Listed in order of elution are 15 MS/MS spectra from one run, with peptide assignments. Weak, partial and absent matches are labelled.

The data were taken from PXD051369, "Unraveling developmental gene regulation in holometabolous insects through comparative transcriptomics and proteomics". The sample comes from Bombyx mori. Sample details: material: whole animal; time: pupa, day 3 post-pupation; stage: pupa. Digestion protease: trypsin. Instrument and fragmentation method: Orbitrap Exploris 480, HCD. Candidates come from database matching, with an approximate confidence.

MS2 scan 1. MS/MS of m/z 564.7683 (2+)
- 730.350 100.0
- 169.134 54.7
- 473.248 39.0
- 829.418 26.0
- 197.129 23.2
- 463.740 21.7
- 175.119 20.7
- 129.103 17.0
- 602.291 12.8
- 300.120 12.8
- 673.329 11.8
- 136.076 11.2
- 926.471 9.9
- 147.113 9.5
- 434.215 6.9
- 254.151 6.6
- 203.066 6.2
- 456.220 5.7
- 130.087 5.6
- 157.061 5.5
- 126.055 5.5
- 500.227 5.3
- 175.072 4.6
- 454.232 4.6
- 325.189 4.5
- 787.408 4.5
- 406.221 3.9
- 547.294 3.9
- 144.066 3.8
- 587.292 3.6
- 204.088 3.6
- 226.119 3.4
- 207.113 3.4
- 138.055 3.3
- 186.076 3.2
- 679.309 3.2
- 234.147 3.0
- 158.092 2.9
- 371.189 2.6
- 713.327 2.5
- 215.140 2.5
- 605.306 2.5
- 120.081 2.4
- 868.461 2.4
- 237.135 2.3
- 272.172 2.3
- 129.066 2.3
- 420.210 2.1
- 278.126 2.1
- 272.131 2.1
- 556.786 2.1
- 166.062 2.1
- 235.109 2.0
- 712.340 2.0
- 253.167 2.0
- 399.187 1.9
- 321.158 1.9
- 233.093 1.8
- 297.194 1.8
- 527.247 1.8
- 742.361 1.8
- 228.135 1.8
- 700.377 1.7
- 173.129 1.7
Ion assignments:
y1 175.119
y4 473.248
y5 602.291
y6 673.329
y7 730.350
y8 829.418
y9 926.471
y9^2+ 463.740
b2 203.066
b3 300.120
b4 399.187
b6 527.247
y1-17 158.092
y4-17 456.220
y7-18 712.340
y7-17 713.327
a2 175.072
internal GA 129.066
internal PV-28 169.134
internal PV 197.129
internal VGA 228.135
internal PVG 254.151
internal PVGA 325.189
internal PVGAE 454.232
Putative peptide: SDPVGAEPSNR (very strong, 99%)
Protein's organism: Bombyx mori

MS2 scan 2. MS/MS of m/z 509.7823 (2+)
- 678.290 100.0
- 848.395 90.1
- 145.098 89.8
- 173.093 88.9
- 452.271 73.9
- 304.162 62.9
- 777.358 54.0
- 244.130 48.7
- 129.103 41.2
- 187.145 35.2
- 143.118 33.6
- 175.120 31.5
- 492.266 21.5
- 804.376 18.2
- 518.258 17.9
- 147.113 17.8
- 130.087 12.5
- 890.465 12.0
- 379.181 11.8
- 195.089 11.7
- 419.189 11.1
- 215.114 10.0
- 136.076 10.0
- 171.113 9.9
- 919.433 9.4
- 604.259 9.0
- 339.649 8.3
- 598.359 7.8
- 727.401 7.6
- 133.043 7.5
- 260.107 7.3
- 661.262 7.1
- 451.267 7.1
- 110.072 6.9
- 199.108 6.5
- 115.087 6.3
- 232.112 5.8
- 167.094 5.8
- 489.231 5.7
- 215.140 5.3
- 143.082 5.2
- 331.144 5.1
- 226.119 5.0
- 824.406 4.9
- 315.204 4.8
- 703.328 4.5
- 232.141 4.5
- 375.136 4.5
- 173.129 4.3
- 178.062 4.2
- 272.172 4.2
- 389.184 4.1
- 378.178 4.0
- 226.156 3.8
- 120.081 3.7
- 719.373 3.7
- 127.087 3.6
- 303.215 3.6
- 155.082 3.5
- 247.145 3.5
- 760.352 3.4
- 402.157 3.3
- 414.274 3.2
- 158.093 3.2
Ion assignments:
y1 147.113
y4 414.274
y6 598.359
y7 727.401
y8 890.465
y1-18 129.103
y1-17 130.087
imm(Y) 136.076
Putative peptide: KYESPPGIK (strong, 90%)
Protein's organism: Bombyx mori
Likely also present: TAAVC[Carbamidomethyl]VDER (2+, m/z 510.74): b2 173.093, y1 175.120, b3 244.130, y2 304.162, y3 419.189, y4 518.258, y5 678.290, y6 777.358, y7 848.395, y8 919.433

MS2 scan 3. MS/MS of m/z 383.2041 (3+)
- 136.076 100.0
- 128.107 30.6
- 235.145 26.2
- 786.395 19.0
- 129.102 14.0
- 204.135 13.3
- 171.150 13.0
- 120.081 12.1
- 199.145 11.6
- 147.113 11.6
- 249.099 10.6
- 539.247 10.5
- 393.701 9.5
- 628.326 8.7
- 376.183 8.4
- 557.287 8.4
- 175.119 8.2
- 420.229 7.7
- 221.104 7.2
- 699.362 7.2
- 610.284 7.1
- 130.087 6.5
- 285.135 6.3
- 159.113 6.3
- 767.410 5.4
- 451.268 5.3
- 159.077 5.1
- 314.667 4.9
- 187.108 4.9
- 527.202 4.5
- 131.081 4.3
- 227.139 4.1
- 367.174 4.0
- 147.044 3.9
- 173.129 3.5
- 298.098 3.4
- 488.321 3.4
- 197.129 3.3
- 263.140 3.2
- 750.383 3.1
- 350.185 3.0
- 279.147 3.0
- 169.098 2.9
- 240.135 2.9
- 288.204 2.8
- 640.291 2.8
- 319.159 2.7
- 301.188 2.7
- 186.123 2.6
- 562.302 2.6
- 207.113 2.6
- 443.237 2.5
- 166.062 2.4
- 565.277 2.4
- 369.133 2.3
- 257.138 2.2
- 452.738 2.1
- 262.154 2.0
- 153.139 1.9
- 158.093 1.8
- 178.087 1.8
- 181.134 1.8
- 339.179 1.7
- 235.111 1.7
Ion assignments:
y1 147.113
y3 420.229
y4 557.287
y4^2+ 279.147
y5 628.326
y5^2+ 314.667
y6 699.362
y6^2+ 350.185
y7 786.395
y7^2+ 393.701
y8^2+ 443.237
b2 263.140
y1-18 129.102
y1-17 130.087
a2 235.145
internal SA-28 131.081
internal SA 159.077
internal VS-28 159.113
internal VS-18 169.098
internal VV-28 171.150
internal VS 187.108
internal VV 199.145
internal HC[Carbamidomethyl] 298.098
internal SAAH 367.174
internal AHC[Carbamidomethyl] 369.133
imm(Y) 136.076
Putative peptide: YVVSAAHC[Carbamidomethyl]LK (very strong, 99%)
Protein's organism: Bombyx mori

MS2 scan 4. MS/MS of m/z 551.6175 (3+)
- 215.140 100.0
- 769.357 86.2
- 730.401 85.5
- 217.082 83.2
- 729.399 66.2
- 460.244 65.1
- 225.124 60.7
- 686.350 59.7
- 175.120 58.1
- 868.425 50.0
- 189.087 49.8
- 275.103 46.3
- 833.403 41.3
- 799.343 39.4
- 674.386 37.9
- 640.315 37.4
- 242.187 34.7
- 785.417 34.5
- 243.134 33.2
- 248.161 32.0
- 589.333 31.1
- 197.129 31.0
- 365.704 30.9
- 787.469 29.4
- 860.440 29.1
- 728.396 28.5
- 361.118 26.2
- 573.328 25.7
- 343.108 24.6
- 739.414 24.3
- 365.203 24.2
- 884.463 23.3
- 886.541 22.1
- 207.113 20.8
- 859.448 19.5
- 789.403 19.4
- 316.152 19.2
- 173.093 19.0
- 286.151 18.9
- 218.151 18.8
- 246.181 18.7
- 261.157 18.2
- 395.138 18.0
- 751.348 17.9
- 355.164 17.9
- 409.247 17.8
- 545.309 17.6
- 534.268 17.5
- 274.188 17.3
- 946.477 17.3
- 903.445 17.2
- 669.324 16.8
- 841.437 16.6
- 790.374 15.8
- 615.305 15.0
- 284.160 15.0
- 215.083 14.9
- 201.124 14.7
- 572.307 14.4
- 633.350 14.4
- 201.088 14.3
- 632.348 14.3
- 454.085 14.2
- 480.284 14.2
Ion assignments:
y2 246.181
y3 409.247
y4 480.284
y5 640.315
y6 769.357
y7 868.425
b6 572.307
b7 686.350
b8 785.417
y6-18 751.348
y14-18^2+ 789.403
b7-17 669.324
Putative peptide: GLKGESNVVEC[Carbamidomethyl]AYVK (very strong, 99%)
Protein's organism: Bombyx mori
Likely also present: SEVITNVVNK (2+, m/z 551.81): b2 217.082, y2 261.157, b3 316.152, y6 674.386, y7 787.469, y8 886.541

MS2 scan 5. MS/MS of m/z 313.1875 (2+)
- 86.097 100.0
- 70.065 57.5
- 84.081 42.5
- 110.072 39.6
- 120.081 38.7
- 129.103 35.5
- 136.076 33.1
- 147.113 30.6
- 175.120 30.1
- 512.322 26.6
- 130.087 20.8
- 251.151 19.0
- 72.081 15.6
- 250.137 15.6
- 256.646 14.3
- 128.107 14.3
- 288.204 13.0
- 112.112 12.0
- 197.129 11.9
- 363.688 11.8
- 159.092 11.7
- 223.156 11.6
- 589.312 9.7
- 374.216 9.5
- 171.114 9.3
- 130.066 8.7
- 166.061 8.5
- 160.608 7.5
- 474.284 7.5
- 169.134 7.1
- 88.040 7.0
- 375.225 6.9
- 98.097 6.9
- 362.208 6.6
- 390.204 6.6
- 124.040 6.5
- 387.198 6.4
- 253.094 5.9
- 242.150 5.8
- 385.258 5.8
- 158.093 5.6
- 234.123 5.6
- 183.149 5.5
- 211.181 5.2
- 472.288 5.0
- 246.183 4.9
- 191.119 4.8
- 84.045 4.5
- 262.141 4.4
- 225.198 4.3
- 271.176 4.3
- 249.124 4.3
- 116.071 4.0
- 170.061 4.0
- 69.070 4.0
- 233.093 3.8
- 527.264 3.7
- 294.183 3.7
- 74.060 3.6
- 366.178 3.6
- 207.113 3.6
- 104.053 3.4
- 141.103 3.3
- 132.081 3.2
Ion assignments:
y1 147.113
y1-18 129.103
y1-17 130.087
a2 141.103
imm(P) 70.065
imm(K-17) 84.081
Putative peptide: APAAPAK (weak, 60%) / something unlisted (weak, 40%)

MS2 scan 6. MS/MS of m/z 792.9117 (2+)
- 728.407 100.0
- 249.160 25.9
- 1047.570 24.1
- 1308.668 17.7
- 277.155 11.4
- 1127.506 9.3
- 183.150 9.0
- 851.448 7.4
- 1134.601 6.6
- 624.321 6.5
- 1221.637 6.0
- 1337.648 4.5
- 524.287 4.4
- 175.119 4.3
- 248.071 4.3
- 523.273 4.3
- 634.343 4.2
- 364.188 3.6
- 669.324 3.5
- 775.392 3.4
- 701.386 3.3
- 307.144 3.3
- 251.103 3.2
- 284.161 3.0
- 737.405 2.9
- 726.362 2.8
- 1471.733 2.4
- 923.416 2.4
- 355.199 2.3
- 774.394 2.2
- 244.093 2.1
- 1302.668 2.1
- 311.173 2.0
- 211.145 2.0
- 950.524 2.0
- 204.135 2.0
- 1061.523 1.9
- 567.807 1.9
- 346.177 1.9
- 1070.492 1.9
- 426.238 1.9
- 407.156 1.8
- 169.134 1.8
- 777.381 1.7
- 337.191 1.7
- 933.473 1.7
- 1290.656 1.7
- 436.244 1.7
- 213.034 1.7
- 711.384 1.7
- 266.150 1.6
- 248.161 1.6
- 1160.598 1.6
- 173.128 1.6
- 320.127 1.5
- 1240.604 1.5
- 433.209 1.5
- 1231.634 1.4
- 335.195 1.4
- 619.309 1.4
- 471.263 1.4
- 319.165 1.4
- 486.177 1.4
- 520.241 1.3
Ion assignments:
y2 248.161
y3 335.195
y4 436.244
y5 523.273
y6 624.321
y7 737.405
y8 851.448
y9 950.524
y10 1047.570
y10^2+ 524.287
y11 1134.601
y11^2+ 567.807
y12 1221.637
y13 1308.668
y14 1471.733
b2 277.155
b3 364.188
y13-18 1290.656
b3-18 346.177
b4-18 433.209
b5-18 520.241
a2 249.160
internal YS 251.103
internal SPV-18 266.150
internal SPV 284.161
internal PVN 311.173
Putative peptide: IYSSSPVNLTSTSTK (very strong, 99%)
Likely also present: SC[Carbamidomethyl]PIGFEC[Carbamidomethyl]PSTTTK (2+, m/z 792.86): b2 248.071, y6 634.343, y8 923.416, y10 1127.506, y12 1337.648

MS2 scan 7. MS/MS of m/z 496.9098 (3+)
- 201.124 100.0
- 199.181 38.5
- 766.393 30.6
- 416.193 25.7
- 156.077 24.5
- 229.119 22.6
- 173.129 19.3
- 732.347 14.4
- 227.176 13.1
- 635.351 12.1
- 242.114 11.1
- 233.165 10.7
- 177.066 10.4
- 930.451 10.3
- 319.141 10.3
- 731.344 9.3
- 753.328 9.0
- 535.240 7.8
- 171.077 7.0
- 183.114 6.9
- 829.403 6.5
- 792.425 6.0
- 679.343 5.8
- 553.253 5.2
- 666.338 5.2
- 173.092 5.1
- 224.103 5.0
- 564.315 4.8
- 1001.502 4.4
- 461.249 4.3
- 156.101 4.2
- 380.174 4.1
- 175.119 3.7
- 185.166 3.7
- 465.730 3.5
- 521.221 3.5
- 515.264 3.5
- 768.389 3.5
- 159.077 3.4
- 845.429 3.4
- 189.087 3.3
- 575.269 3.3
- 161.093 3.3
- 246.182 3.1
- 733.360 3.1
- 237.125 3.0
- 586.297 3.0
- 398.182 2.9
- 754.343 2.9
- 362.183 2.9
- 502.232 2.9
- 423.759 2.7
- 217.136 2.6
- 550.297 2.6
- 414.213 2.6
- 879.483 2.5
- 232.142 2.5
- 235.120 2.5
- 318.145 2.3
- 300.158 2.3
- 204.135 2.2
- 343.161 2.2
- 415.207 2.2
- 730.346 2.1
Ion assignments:
y1 156.077
y2 319.141
y3 416.193
y4 553.253
y5 666.338
y6 829.403
y6^2+ 415.207
y7 930.451
y7^2+ 465.730
b2 229.119
b3 300.158
y3-18 398.182
y4-18 535.240
a2 201.124
internal AS 159.077
internal ST-28 161.093
internal ST-18 171.077
internal TA 173.092
internal ST 189.087
internal HP 235.120
internal YLH 414.213
internal TYLH 515.264
Putative peptide: DLASTATYLHPYH (very strong, 99%)
Protein's organism: Bombyx mori
Likely also present: LIMAGNFVK (2+, m/z 496.78): b2 227.176, y2 246.182, y5 564.315, y6 635.351, y7 766.393, y8 879.483

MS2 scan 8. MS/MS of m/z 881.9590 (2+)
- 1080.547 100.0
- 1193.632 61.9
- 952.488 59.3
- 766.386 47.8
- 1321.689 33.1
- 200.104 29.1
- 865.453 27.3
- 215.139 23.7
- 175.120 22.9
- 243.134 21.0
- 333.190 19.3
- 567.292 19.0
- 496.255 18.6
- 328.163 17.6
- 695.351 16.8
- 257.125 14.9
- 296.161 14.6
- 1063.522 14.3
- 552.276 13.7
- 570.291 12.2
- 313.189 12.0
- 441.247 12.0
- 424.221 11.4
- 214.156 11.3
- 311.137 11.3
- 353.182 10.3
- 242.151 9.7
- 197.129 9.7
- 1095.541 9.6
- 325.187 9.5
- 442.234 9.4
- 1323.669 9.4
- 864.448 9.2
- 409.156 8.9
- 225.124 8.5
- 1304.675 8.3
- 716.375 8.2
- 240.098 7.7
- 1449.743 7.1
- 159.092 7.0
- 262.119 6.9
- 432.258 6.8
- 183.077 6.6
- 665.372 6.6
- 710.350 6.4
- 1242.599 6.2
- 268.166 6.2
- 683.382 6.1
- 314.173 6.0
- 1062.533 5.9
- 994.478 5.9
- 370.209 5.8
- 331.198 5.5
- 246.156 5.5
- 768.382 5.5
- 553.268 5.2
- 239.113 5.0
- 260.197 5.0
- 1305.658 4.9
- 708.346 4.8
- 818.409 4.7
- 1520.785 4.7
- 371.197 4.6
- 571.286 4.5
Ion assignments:
y1 175.120
y2 246.156
y3 333.190
y4 496.255
y5 567.292
y6 695.351
y7 766.386
y8 865.453
y9 952.488
y10 1080.547
y11 1193.632
y12 1321.689
y13 1449.743
y14 1520.785
b2 243.134
b3 314.173
b4 442.234
b5 570.291
b6 683.382
y10-18 1062.533
y10-17 1063.522
y12-17 1304.675
y13-18^2+ 716.375
b2-18 225.124
b3-18 296.161
b4-18 424.221
b5-18 552.276
b5-17 553.268
b6-18 665.372
a2 215.139
internal AQ 200.104
internal QI-28 214.156
internal QI 242.151
internal QQ 257.125
internal LAQ 313.189
internal AQQ 328.163
internal QQI 370.209
internal LAQQ 441.247
Putative peptide: ELAQQIQSVAQAYSAR (very strong, 99%)

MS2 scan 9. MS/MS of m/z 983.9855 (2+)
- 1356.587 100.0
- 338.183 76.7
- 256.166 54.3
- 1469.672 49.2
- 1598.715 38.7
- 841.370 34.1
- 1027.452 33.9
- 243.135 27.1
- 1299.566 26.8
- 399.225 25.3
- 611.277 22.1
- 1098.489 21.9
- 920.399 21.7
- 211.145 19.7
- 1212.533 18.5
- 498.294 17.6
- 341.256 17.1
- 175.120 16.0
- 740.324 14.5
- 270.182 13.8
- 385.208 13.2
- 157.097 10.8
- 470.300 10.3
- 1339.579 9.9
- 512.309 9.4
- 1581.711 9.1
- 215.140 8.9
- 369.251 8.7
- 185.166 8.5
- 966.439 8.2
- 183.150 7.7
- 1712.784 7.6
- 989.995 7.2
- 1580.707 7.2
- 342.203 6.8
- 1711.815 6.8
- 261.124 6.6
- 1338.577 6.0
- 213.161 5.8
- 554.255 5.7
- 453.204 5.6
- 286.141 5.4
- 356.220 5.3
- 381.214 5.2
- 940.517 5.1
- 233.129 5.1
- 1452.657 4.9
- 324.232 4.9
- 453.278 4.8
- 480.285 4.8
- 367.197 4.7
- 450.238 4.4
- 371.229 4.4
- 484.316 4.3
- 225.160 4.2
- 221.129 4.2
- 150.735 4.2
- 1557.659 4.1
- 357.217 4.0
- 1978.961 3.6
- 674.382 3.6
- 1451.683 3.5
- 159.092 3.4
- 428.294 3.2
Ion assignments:
y1 175.120
y2 338.183
y4 554.255
y5 611.277
y6 740.324
y7 841.370
y8 1027.452
y9 1098.489
y10 1212.533
y11 1299.566
y12 1356.587
y13 1469.672
y14 1598.715
b2 157.097
b3 256.166
b4 369.251
b5 498.294
b10 940.517
y12-18 1338.577
y13-17 1452.657
y14-18 1580.707
b5-18 480.285
a4 341.256
a5 470.300
internal VI-28 185.166
internal VI 213.161
internal IE-28 215.140
internal IE 243.135
internal GVI 270.182
internal VIE 342.203
internal IEL 356.220
internal GVIE 399.225
imm(W) 159.092
y12-18 isotope 1339.579
y14-18 isotope 1581.711
Putative peptide: VGVIELGSNAWTEGTDYR (strong, 90%)
Protein's organism: Bombyx mori

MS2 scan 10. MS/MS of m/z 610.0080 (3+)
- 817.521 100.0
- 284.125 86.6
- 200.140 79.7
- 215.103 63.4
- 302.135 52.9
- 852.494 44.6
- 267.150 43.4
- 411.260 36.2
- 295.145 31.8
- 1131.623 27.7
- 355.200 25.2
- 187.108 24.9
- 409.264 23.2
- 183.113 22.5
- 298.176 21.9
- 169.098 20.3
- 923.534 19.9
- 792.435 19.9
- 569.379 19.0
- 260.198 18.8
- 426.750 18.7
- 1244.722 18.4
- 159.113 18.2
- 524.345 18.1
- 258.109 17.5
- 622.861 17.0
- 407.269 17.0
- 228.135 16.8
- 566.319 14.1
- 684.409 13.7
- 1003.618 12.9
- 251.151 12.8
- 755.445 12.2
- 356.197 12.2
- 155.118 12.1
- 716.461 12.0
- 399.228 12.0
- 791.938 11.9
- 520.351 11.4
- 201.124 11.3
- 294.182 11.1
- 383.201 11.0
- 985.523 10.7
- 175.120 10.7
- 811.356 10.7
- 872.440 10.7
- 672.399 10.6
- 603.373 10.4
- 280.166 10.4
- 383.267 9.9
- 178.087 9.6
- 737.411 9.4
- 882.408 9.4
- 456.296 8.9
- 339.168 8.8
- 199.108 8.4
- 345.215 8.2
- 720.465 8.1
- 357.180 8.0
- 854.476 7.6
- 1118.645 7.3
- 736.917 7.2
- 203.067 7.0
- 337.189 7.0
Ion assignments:
y2 260.198
y5 603.373
y6 716.461
y10 1131.623
y10^2+ 566.319
y11 1244.722
y11^2+ 622.861
y12^2+ 672.399
y13^2+ 736.917
b2 228.135
b3 356.197
y14-18^2+ 791.938
y14-17^2+ 792.435
b3-17 339.168
a2 200.140
internal QEV 357.180
internal EVLG 399.228
Putative peptide: NLQEVLGDDKLTEILK (very strong, 99%)
Likely also present: VDSVPTVILFK (2+, m/z 609.36): b2 215.103, y2 294.182, b3 302.135, y3 407.269, y4 520.351, y6 720.465, y7 817.521, y9 1003.618, y10 1118.645

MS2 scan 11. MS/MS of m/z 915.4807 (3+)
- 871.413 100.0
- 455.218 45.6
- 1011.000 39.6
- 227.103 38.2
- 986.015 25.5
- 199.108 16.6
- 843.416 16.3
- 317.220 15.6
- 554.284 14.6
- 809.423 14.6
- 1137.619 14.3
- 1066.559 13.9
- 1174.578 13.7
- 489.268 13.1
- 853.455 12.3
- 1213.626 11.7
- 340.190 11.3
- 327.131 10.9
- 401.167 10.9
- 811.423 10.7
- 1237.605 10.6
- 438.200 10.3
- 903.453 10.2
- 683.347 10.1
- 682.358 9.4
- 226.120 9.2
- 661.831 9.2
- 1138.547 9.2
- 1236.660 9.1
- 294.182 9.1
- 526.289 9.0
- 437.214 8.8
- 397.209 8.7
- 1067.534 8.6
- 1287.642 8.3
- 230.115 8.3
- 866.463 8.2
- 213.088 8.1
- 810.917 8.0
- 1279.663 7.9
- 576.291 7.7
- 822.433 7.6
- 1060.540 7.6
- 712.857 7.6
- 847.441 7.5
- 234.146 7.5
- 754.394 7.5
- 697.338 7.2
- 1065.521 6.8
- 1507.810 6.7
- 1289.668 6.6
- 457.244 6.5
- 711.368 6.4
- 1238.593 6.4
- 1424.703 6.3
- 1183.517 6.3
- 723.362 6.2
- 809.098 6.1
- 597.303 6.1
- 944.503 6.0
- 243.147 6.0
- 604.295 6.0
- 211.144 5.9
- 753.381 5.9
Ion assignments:
y2 234.146
y3 397.209
y3^2+ 199.108
y6 753.381
y7 866.463
y10 1137.619
y23^2+ 1279.663
Putative peptide: SVPGGHNLFVQDKEVASLIENLYSK (strong, 90%)
Protein's organism: Bombyx mori

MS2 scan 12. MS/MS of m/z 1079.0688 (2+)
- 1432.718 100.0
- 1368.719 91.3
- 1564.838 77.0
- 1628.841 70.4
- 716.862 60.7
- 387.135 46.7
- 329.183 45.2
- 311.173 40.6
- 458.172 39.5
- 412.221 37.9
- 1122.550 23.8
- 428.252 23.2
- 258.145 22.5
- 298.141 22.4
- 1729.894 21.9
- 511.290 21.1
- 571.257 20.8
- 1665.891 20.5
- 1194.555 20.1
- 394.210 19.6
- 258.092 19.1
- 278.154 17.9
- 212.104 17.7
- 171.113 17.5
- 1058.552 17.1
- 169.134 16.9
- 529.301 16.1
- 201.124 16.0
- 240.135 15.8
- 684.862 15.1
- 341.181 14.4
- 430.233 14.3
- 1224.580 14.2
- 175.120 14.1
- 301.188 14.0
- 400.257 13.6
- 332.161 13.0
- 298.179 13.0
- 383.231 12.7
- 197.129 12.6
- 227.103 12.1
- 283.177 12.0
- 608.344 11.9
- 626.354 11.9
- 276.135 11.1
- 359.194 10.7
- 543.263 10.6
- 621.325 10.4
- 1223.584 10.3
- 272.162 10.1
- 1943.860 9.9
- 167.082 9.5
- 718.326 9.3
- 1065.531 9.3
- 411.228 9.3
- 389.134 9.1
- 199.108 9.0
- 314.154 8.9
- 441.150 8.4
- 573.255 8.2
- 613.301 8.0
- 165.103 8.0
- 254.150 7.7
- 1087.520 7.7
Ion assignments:
y1 175.120
y9 1065.531
y10 1122.550
y14 1432.718
y14^2+ 716.862
y16 1628.841
y17 1729.894
b2 171.113
b3 258.145
b4 329.183
b5 428.252
b6 529.301
b7 626.354
y10-64 1058.552
y14-64 1368.719
y14-64^2+ 684.862
y16-64 1564.838
y17-64 1665.891
b3-18 240.135
b4-18 311.173
b6-18 511.290
b7-18 608.344
a4 301.188
a5 400.257
internal PGG 212.104
internal VPG 254.150
internal AVT 272.162
internal VTP 298.179
internal SAVT 359.194
Putative peptide: VASAVTPVPGGVGPMTVAM[Oxidation]LMR (weak, 50%) / VASAVTPVPGGVGPMTVAMLM[Oxidation]R (very weak, 30%) / VASAVTPVPGGVGPM[Oxidation]TVAMLMR (very weak, 10%)
Localization is not certain.
Likely also present: C[Carbamidomethyl]PEALFQPSFLGMEAC[Carbamidomethyl]GIHETTYNSIMK (3+, m/z 1077.83): b2 258.092, y2 278.154, b3 387.135, b4 458.172, b5 571.257, b6 718.326, y10 1223.584

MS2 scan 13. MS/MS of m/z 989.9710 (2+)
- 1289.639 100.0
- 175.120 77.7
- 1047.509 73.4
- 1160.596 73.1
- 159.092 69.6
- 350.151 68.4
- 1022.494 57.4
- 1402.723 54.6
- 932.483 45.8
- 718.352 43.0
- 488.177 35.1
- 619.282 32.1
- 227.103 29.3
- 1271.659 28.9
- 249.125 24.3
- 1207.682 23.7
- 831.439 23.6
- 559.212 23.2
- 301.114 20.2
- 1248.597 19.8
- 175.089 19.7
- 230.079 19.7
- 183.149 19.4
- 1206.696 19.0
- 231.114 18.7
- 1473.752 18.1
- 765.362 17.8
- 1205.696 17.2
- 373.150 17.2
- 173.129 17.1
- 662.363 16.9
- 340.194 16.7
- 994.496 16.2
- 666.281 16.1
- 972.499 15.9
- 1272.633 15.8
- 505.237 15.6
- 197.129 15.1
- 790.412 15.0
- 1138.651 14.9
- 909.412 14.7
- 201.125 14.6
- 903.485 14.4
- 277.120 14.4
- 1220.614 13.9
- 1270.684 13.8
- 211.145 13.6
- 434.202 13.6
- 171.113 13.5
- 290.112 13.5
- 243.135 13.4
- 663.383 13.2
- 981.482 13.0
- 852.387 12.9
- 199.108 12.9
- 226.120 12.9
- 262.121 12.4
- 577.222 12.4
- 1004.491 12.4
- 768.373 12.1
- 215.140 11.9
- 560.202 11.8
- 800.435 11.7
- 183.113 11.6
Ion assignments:
y1 175.120
y4 434.202
y5 505.237
y6 619.282
y7 718.352
y8 831.439
y9 932.483
y10 1047.509
y11 1160.596
y12 1289.639
y13 1402.723
y14 1473.752
b2 277.120
b5 577.222
b3-18 373.150
b4-18 488.177
b5-18 559.212
b5-17 560.202
a2 249.125
internal TI-18 197.129
internal TI 215.140
internal ND 230.079
internal LE 243.135
internal FN 262.121
internal NDA 301.114
Putative peptide: EFNDALELDTIVNASGDR (very strong, 99%)
Protein's organism: Bombyx mori

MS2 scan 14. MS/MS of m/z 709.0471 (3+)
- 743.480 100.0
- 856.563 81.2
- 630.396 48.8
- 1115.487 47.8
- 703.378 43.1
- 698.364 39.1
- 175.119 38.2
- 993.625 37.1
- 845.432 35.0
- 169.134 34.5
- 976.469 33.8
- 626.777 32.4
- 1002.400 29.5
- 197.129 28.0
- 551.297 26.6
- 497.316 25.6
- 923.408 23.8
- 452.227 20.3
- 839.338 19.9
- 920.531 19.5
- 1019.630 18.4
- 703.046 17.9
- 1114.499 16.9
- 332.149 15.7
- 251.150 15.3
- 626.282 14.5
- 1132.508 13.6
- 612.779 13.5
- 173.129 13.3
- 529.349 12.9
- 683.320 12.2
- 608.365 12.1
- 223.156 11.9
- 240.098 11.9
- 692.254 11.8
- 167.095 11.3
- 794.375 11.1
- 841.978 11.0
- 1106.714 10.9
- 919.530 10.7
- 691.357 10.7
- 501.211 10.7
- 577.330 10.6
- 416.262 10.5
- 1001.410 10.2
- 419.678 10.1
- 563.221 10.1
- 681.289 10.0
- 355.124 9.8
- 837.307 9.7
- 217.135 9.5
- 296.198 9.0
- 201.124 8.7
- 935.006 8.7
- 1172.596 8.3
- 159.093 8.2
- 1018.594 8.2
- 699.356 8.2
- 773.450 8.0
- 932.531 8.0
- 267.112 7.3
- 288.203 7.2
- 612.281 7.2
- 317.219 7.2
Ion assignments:
y1 175.119
y3 416.262
y4 529.349
y5 630.396
y6 743.480
y7 856.563
y8 993.625
y8^2+ 497.316
y9 1106.714
y12^2+ 773.450
y13^2+ 841.978
y15^2+ 935.006
b9 1132.508
b2-17 240.098
b3-17 355.124
b5-17 563.221
b7-17 839.338
b7-18^2+ 419.678
b8-18 1001.410
b8-17 1002.400
b8-18^2+ 501.211
b9-18 1114.499
b9-17 1115.487
b10-18^2+ 626.282
b10-17^2+ 626.777
b11-17^2+ 683.320
precursor-18^3+ 703.046
precursor-17^3+ 703.378
internal LH-28 223.156
internal LH 251.150
internal HE 267.112
Putative peptide: QQDAHEFYLHLLTLLQR (very strong, 99%)
Protein's organism: Bombyx mori

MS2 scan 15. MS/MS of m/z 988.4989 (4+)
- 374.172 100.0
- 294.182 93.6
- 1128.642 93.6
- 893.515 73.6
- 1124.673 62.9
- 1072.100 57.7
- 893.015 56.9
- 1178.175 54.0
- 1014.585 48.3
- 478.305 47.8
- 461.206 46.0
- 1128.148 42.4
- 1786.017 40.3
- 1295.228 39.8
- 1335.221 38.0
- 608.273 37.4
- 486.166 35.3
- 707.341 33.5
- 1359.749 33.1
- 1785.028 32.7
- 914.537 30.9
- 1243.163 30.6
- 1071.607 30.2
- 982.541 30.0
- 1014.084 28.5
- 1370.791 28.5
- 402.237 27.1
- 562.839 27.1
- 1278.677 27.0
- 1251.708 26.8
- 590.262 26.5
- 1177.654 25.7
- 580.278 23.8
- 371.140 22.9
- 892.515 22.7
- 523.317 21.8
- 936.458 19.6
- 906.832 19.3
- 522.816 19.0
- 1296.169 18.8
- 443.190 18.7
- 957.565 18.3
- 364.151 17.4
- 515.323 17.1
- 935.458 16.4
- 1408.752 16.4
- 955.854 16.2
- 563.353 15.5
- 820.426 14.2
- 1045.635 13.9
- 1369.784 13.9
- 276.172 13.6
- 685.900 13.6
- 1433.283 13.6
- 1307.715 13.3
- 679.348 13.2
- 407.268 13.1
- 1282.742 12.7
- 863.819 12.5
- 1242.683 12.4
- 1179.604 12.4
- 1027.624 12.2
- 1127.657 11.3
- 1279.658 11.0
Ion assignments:
y4 402.237
y5 515.323
y9 914.537
y10 1027.624
y11 1124.673
y11^2+ 562.839
y13 1282.742
b3-18 371.140
b4-18 486.166
Putative peptide: EMQDVESNLQEVVFDHLHATAFQGTPLGQTILGPTK (weak, 60%) / something unlisted (weak, 40%)